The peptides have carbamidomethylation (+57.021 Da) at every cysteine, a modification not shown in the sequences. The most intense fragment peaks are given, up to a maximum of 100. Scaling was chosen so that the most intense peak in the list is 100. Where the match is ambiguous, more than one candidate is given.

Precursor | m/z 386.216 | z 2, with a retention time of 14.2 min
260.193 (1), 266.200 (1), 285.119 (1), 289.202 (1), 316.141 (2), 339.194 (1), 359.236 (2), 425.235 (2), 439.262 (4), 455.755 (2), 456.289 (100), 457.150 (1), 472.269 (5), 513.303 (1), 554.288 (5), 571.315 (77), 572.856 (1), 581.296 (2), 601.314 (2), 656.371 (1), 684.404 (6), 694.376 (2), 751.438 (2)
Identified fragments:
456.289  y4
571.315  y5
684.404  y6
554.288  y5-NH3
439.262  y4-NH3
359.236  y3
First choice: SLDPALR (low, 50%); or SIDPALR (low, 50%)

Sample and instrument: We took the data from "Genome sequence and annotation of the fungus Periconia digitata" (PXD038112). The origin of the sample is Periconia digitata. Recorded for this sample: strain: Y3 (CNCM I-4278); material: mycelium. The protein sample was treated with trypsin for digestion. MS used: timsTOF Pro.